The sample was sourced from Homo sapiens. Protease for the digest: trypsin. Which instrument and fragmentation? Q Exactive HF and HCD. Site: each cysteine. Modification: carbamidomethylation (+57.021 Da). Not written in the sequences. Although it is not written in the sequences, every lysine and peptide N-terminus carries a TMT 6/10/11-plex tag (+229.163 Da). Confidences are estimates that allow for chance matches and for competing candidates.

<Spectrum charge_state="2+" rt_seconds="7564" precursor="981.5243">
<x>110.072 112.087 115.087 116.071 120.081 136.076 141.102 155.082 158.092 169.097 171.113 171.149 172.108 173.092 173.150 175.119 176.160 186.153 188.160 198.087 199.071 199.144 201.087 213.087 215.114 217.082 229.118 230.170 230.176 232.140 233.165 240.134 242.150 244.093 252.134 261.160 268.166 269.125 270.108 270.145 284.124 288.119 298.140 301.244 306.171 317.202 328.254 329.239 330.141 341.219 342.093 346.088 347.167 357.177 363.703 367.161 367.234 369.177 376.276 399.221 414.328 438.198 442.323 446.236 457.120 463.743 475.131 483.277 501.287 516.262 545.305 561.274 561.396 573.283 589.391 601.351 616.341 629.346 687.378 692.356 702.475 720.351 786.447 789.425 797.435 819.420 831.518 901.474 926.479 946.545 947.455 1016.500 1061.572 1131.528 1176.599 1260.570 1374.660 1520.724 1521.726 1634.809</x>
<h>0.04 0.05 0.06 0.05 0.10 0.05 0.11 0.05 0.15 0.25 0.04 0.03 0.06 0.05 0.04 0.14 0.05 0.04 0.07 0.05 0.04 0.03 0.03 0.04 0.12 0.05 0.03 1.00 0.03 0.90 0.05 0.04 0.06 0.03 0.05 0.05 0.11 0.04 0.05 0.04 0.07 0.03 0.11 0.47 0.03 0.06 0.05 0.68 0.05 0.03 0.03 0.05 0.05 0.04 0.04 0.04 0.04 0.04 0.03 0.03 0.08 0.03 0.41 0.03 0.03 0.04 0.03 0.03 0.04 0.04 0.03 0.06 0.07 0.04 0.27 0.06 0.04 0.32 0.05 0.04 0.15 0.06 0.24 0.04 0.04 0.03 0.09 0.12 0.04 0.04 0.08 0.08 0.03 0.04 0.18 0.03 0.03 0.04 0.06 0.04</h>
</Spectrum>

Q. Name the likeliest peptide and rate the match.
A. {"VIFLEDDDVAAVVDGR": "99%"}

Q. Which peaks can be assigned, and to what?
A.
imm. R-NH3	112.087
imm. F	120.081
y1-NH3	158.092
internal VA	171.113
internal VV-CO	171.149
y1	175.119
internal VV	199.144
y2-NH3	215.114
intact tag	230.170
y2	232.140
internal IF-CO	233.165
internal VAA	242.150
internal IF	261.160
a1	301.244
b1	329.239
y3-NH3	330.141
internal VAAV	341.219
internal DDD	346.088
y3	347.167
internal DVAA	357.177
a2	414.328
b2	442.323
y4	446.236
internal EDDD	475.131
y5	545.305
a3	561.396
b3	589.391
y6	616.341
y7	687.378
b4	702.475
y8	786.447
b5	831.518
y9	901.474
b6	946.545
y10	1016.500
b7	1061.572
y11	1131.528
b8	1176.599
y12	1260.570
y14	1520.724
y14 13C	1521.726

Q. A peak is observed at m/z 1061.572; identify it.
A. The peak at m/z 1061.572 is b7: the first 7 residues (VIFLEDD), charge 1+.

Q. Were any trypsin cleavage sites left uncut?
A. None.